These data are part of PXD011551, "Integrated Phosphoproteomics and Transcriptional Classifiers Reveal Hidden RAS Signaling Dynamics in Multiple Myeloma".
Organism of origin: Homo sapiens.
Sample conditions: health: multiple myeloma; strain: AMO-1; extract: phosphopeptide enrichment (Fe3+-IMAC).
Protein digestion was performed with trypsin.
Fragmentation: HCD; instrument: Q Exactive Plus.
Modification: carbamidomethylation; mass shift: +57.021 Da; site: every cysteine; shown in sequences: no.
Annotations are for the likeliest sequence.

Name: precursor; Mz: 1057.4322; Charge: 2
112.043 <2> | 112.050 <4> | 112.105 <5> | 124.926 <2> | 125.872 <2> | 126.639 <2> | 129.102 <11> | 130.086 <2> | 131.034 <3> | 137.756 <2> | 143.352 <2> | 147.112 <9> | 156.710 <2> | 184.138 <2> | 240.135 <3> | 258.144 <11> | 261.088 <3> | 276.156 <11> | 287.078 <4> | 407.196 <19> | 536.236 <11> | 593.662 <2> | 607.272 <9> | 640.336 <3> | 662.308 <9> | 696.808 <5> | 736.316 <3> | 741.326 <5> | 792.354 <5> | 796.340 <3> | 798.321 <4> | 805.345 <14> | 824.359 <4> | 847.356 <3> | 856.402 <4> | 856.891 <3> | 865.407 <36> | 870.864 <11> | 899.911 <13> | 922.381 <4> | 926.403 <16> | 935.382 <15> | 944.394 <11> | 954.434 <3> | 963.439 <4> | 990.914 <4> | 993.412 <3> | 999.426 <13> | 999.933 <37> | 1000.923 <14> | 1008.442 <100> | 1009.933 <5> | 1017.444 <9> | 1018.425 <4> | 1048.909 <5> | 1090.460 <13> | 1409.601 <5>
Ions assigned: y1-H2O (129.10), y1-NH3 (130.09), y1 (147.11), y2-H2O (258.14), int. EM (261.09), y2 (276.16), b3-H3PO4 (287.08), y3 (407.20), y4 (536.24), y5 (607.27), int. PREEK (640.34), y6 (736.32), b7-H3PO4 (798.32), b15-H3PO4^2+ (805.35), y7-H2O (847.36), y15-H2O^2+ (856.40), y15-NH3^2+ (856.89), y15^2+ (865.41), b16-H3PO4^2+ (870.86), y16-H3PO4^2+ (899.91), y8 (922.38), b8-H3PO4 (926.40), b17-H3PO4^2+ (935.38), y9 (993.41), precursor-H3PO4^2+ (1008.44), precursor-NH3^2+ (1048.91), y10 (1090.46), b13-H3PO4 (1409.60)
ID: CGS[+79.9663]PREEKPAGEEAEMEK (99%)
Modified residues: phosphorylation on S3; Calculated mass: 2112.8493 Da; Mass error: +0.2 ppm; Share of listed intensity explained: 67%; Backbone bonds with an ion: 10 of 17; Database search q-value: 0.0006; Protein's organism: Homo sapiens; Residues whose order the peaks leave open: C1-S3, P4-K8, G11-E12